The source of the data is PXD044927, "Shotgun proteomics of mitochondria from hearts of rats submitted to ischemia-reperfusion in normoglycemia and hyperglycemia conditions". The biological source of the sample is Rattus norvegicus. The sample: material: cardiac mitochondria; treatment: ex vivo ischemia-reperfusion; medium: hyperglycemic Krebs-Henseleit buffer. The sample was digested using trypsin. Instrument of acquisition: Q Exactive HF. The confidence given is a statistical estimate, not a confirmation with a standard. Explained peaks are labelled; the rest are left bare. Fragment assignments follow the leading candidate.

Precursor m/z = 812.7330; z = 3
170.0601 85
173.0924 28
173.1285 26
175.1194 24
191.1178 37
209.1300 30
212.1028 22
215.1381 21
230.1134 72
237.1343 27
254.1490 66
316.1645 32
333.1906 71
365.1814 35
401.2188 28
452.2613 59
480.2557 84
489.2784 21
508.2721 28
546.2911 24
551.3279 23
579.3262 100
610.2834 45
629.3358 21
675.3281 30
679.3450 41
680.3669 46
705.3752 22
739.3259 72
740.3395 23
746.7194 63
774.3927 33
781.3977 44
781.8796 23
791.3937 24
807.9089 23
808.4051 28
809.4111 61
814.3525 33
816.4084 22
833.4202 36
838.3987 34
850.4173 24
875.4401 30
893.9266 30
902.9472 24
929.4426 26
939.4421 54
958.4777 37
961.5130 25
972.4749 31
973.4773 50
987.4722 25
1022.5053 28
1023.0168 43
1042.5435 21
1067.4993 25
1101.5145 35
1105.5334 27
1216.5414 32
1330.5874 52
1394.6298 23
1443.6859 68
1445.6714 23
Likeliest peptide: no confident match
Precursor neutral mass: 2435.177 Da